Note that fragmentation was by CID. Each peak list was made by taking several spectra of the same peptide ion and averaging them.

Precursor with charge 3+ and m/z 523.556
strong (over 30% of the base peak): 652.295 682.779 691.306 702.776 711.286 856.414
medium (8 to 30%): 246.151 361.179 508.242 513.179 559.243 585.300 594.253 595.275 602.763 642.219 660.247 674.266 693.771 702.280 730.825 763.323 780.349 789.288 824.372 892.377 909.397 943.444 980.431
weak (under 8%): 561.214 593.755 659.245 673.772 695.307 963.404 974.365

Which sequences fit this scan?
1) FGC[+57.0215]SHAEQGSFDAR [99%]

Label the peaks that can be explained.
y2 246.151 | y3 361.179 | y4 508.242 | y10^2 559.243 | y11-H2O^2 593.755 | y11-NH3^2 594.253 | y5 595.275 | y11^2 602.763 | y6 652.295 | b6 660.247 | y12-H2O^2 673.772 | y12-NH3^2 674.266 | y12^2 682.779 | y13-H2O^2 702.280 | y13-NH3^2 702.776 | y13^2 711.286 | y7-NH3 763.323 | y7 780.349 | b7 789.288 | y8-NH3 892.377 | y8 909.397 | y9-NH3 963.404 | b9 974.365 | y9 980.431

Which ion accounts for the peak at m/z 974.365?
The signal at m/z 974.365 is annotated b9: the first 9 residues (FGCSHAEQG), charge 1+.

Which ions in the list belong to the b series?
b6, b7 and b9.

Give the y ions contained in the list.
y2, y3, y4, y5, y6, y7, y8, y9, y10, y11, y12 and y13.